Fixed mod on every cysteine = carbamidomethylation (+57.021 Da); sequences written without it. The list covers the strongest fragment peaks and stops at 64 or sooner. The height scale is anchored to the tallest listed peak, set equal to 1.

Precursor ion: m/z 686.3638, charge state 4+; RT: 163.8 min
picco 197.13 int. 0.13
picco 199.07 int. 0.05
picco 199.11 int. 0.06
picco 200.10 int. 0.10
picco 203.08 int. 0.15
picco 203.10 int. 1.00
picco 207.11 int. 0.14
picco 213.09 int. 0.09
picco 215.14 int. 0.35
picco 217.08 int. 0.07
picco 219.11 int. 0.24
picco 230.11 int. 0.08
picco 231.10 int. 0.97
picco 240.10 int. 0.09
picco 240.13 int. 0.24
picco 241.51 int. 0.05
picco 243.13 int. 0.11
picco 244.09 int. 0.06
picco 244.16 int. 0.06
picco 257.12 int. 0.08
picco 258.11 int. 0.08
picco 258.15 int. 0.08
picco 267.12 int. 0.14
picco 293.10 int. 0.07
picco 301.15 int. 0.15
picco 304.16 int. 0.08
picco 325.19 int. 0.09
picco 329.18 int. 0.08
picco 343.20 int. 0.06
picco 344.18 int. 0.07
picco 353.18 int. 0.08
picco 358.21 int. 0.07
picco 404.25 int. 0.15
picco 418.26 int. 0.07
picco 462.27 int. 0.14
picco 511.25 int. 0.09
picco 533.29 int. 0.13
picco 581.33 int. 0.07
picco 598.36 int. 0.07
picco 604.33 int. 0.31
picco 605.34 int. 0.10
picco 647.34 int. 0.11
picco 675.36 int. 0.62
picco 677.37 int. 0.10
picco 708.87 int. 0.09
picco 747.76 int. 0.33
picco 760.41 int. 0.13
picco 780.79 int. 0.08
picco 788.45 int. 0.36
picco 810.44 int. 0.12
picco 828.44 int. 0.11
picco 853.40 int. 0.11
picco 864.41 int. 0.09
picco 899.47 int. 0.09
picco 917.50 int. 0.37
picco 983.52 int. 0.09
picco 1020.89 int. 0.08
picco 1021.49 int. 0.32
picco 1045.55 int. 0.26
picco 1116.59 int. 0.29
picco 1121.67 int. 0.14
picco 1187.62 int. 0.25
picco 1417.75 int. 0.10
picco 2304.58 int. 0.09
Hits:
#1 TELENKLQQQLTQAAQELAAEKEK isolated at M+1 (prob. 0.90)
Molecular formula: C116H197N33O43
Calculated monoisotopic mass: 2740.4243 Da
Cleavages seen: 13 of 23
Residues the ladder does not order: T1-E2, E4-L7, Q8-L11, T12-Q13, K22-K24
Ion assignments: {"int LT-H2O": 197.13, "int QA": 200.10, "a2": 203.10, "b2-H2O": 213.09, "int LT": 215.14, "int TQ": 230.11, "b2": 231.10, "int QE-H2O": 240.10, "int EL": 243.13, "int EN": 244.09, "int QQ": 257.12, "int QE": 258.11, "y2-H2O": 258.15, "int TQA": 301.15, "int QLT-H2O": 325.19, "y6-H2O²⁺": 329.18, "int QLT": 343.20, "b3": 344.18, "y3": 404.25, "y4": 533.29, "y5": 604.33, "y6": 675.36, "y13²⁺": 708.87, "y7": 788.45, "b7-H2O": 810.44, "b7": 828.44, "y8-H2O": 899.47, "y8": 917.50, "y9": 1045.55, "y10": 1116.59, "y11": 1187.62}

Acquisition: Taxonomy: Homo sapiens. Digestion protease: trypsin. The fragments were produced by HCD.